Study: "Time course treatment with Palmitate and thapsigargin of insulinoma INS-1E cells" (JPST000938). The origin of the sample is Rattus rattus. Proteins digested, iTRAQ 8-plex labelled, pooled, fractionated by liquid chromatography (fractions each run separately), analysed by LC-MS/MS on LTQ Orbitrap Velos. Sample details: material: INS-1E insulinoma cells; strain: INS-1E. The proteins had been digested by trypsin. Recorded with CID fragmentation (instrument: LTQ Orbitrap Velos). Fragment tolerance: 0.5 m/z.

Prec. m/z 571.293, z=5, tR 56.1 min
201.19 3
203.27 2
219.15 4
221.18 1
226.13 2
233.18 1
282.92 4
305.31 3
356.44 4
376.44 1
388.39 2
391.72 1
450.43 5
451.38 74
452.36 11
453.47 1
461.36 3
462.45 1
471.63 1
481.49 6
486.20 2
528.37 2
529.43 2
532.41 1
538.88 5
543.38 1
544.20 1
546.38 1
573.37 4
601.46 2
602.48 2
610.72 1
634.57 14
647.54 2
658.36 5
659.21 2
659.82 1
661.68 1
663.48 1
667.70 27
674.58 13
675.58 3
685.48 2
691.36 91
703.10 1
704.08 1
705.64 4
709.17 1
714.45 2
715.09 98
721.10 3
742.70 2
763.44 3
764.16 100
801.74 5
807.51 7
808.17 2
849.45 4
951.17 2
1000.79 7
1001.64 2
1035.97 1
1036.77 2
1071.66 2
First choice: (itraq8)-ATGEADVHFDTHEDAVAAM(ox)LK(itraq8)
Match probability: 99%
Elemental formula: C109[13C]14H194N32[15N]2O41S | Theoretical neutral mass: 2851.4272 Da | Matched intensity: 80% | Cleavages seen: 8 of 20 | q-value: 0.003
Identified fragments: 282.92 [y2(2+)], 356.44 [y3(2+)], 451.38 [y1], 452.36 [y1 13C], 634.57 [y9(2+) or b15(3+)], 667.70 [b16(3+)], 674.58 [b10(2+)], 691.36 [b17(3+)], 715.09 [b18(3+)], 764.16 [b19(3+)], 849.45 [b6], 951.17 [b15(2+)], 1000.79 [b16(2+)], 1071.66 [b18(2+)]